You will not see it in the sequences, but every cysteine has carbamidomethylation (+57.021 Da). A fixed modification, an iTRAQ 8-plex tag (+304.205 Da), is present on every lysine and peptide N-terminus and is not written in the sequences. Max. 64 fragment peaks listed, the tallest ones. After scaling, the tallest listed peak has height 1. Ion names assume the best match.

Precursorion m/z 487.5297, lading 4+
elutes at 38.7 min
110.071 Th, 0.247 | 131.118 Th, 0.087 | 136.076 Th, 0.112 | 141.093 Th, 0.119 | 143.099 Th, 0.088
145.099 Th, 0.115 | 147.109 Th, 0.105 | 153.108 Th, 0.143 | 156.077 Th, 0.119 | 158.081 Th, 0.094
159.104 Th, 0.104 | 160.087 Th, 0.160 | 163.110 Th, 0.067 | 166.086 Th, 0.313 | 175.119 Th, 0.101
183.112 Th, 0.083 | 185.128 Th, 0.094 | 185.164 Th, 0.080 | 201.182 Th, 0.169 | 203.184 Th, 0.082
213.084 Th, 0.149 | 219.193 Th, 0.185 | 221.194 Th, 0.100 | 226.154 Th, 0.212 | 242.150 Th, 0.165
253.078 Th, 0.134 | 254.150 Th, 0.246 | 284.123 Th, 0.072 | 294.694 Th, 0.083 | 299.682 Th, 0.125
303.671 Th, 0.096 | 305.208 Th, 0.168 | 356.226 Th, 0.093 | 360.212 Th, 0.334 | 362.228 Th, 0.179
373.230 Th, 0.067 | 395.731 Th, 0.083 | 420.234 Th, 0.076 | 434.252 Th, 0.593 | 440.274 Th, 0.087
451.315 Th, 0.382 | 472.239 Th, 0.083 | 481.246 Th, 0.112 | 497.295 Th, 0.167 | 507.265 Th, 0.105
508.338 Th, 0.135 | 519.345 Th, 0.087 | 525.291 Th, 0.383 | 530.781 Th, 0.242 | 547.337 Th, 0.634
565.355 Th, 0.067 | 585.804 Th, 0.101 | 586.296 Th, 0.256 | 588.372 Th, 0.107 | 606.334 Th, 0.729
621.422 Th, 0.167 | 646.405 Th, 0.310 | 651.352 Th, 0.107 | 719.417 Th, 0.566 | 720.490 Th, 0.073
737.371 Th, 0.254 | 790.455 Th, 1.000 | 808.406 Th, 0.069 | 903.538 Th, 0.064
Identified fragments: 451.315 y1; 588.372 y2; 294.694 y2 2+; 481.246 y5 2+; 530.781 y6 2+; 651.352 y8 2+; 434.252 b1; 547.337 b2; 646.405 b3; 472.239 y5-H2O 2+; 585.804 y7-H2O 2+; 586.296 y7-NH3 2+; 519.345 a2; 110.071 immonium H
Plausible peptides:
1. ELVLQVEEDHK	99%
PTMs: only the fixed ones
Monoisotopic mass: 1946.0934 Da
Matched intensity: 28%
Organism: Penaeus vannamei
Neutral mass: 1946.090 Da

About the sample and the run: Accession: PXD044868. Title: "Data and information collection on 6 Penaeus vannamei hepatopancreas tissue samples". The origin of the sample is Penaeus vannamei. Proteins were digested with trypsin. Source instrument: Q Exactive HF.